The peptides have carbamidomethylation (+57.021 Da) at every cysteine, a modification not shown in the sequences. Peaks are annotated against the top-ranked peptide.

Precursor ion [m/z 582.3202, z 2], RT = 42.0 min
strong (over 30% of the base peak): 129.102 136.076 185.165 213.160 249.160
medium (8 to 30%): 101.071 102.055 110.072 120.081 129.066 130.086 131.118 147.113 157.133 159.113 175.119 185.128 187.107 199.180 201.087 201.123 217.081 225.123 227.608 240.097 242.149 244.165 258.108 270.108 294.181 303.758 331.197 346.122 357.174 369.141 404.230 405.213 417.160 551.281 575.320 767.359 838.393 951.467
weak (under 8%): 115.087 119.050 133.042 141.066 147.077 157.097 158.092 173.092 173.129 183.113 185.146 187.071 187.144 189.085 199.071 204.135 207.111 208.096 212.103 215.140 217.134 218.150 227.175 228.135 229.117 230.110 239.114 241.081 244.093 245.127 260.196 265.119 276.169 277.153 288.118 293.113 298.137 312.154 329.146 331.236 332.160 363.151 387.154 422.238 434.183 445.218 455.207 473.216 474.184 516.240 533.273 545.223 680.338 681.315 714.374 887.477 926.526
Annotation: 185.165 = a2 | 213.160 = b2 | 129.102 = y1-H2O | 147.113 = y1 | 838.393 = y7 | 120.081 = immonium F | 767.359 = y6 | 294.181 = y2 | 101.071 = immonium Q | 130.086 = y1-NH3 | 405.213 = y3-NH3 | 951.467 = y8 | 551.281 = y4 | 404.230 = y3-H2O | 270.108 = internal-ASE-H2O | 102.055 = immonium E | 346.122 = internal-SEE | 417.160 = internal-ASEE | 422.238 = y3 | 474.184 = internal-SEEQ | 277.153 = y2-NH3 | 276.169 = y2-H2O | 533.273 = y4-H2O | 288.118 = internal-ASE
Leading candidate: VLIASEEQFK
Conf.: very strong
Molecular formula: C53H86N12O17
Calculated monoisotopic mass: 1162.6234 Da
Error: +2.1 ppm
Intensity explained: 42%
Bond coverage: 7 of 9
Neutral mass: 1162.626 Da
Residues whose order the peaks leave open: V1-L2, S5-E6

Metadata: Organism: Drosophila melanogaster. Experimental condition: extract: affinity pull-down. The peptides result from digestion with trypsin. Instrument: Q Exactive; fragmentation: HCD.